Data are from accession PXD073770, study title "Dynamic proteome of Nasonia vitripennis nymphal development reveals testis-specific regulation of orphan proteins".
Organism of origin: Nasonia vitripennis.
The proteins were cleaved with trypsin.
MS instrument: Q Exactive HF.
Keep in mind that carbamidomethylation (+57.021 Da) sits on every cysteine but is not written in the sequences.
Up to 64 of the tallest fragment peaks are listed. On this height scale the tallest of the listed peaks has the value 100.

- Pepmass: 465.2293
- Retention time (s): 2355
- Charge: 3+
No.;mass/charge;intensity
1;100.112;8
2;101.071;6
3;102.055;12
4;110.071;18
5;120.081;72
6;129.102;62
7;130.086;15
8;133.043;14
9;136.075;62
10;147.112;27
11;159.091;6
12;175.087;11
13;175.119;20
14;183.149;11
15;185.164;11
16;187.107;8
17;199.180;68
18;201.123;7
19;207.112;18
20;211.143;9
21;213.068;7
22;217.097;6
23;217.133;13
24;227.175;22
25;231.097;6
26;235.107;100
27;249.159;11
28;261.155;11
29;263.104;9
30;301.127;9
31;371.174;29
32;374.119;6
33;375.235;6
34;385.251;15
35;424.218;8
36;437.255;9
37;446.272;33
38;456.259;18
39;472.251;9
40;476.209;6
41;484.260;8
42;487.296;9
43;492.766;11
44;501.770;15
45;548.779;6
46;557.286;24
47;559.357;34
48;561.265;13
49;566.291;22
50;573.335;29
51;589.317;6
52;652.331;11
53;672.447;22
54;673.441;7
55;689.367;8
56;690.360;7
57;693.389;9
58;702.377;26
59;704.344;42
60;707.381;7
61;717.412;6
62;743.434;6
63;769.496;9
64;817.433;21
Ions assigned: y1+ +K 147.112 | y2+ +N 261.155 | y3+ +Y 424.218 | y5+ +KH 689.367 | y8++ +EAL 501.770 | y9++ +E 566.291 | b2+ +DF 263.104 | y1-H2O+ 129.102 | y1-NH3+ 130.086 | y8-H2O++ 492.766 | y9-H2O++ 557.286 | a2+ 235.107 | E immonium 102.055 | H immonium 110.071 | F immonium 120.081 | Y immonium 136.075
Peptide call: DFEEALKHYNK (high)
Modified residues: none | Formula: C63H92N16O20 | Share of listed intensity explained: 41% | Bonds covered: 6 of 10 | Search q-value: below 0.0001 | Observed mass: 1392.666 Da | Residues whose order the peaks leave open: D1-F2, E4-L6, K7-H8
Probably co-isolated: CPIIAVTR (2+), giving y1+ 175.119 | b3+ 371.174 | y3+ 375.235 | y4+ 446.272 | b4+ 484.260 | y5+ 559.357 | y7+ 769.496